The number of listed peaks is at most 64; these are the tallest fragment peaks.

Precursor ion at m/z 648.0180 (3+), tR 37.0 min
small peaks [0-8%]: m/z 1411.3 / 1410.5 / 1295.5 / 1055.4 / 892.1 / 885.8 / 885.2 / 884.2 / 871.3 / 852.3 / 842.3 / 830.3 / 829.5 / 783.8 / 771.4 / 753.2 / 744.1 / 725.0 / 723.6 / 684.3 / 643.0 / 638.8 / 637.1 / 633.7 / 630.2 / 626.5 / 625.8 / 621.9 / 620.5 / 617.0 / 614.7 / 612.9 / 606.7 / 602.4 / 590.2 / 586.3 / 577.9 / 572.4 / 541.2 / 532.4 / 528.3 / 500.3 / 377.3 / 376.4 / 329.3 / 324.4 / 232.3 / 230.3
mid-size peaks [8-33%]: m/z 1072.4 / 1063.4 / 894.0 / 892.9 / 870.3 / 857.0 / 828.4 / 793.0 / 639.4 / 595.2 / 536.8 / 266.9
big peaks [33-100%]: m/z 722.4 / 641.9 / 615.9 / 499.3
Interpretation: [TMT6plex]-GPDGQSVPQAEDRK[TMT6plex]
ID confidence: very high
PTMs: a TMT 6/10/11-plex tag on the N-terminus and a TMT 6/10/11-plex tag on K14; Chemical formula: C76[13C]8H138N22[15N]2O28; Calculated monoisotopic mass: 1941.0321 Da; Error: +0.0 ppm; Intensity explained: 49%; Bonds covered: 8 of 13; Source protein: 480-kDa ankyrinG (Ank3, W6PPR4); Residues: 2642-2655; Species: Mus musculus; Measured neutral mass: 1941.032 Da
Ion assignments: 266.9 y2^2+, 376.4 y1, 499.3 b3, 500.3 b3 13C, 532.4 y2, 536.8 y7^2+, 586.3 y8^2+, 639.4 b11-18^2+, 641.9 p-18^3+, 684.3 b5, 722.4 y11^2+, 771.4 b6, 783.8 b13^2+, 828.4 y13^2+, 870.3 b7, 871.3 b7 13C, 1072.4 y7, 1295.5 b11

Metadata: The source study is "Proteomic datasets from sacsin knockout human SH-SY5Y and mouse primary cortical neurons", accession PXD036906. The sample was sourced from Mus musculus. The peptides result from digestion with trypsin. The fragments were produced by CID. Fragment m/z values are accurate only to about 0.5.